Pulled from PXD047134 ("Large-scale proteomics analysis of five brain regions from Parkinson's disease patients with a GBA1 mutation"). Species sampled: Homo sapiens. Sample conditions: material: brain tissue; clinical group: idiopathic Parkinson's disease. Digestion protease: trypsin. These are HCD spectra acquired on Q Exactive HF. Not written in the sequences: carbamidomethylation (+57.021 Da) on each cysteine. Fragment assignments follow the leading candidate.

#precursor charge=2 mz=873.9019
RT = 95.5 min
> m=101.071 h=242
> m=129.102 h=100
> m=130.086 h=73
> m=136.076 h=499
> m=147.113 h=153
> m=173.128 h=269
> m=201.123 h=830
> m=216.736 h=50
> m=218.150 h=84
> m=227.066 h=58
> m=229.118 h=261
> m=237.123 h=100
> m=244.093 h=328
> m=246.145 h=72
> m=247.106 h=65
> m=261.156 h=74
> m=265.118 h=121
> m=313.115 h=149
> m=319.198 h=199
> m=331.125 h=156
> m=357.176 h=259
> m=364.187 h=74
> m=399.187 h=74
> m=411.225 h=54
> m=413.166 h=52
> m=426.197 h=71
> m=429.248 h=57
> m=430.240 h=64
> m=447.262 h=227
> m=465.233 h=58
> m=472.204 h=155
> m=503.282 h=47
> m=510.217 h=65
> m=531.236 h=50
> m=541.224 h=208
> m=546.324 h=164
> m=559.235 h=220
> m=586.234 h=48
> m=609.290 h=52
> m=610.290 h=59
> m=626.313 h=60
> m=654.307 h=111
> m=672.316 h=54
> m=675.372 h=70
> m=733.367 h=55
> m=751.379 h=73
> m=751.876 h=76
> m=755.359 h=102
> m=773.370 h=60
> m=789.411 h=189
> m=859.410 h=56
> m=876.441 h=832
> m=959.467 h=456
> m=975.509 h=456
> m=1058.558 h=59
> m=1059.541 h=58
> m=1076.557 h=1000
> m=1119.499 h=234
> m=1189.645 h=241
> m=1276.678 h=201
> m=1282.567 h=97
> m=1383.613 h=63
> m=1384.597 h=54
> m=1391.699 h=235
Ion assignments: 147.11 is y1 | 261.16 is y2 | 503.28 is y4 | 733.37 is y6 | 959.47 is y8 | 1119.50 is y9 | 1282.57 is y10 | 1383.61 is y11 | 201.12 is b2 | 364.19 is b3 | 465.23 is b4 | 129.10 is y1-H2O | 130.09 is y1-NH3 | 610.29 is b5-H2O | 173.13 is a2 | 586.23 is int. PETEE | 136.08 is imm Y
Sequence: SLYTYCPETEEINK [0.99]
Mods: only the fixed ones
Formula: C76H115N17O28S
Theoretical neutral mass: 1745.7818 Da
Error: +4.3 ppm
Bonds covered: 9 of 13
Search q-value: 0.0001
Source protein: Calmodulin-regulated spectrin-associated protein 2 (CAMSAP2, Q08AD1)
Protein positions: 1411-1424
Measured neutral mass: 1745.789 Da
Residues whose order the peaks leave open: S1-L2, P7-E8, T9-E10, E11-I12
Probable co-eluting peptide: DIQDSLTVSNEVQTAK (2+), giving 218.15 is y2 | 229.12 is b2 | 319.20 is y3 | 357.18 is b3 | 472.20 is b4 | 546.32 is y5 | 559.24 is b5 | 672.32 is b6 | 675.37 is y6 | 773.37 is b7 | 789.41 is y7 | 876.44 is y8 | 975.51 is y9 | 1076.56 is y10 | 1189.65 is y11 | 1276.68 is y12 | 1391.70 is y13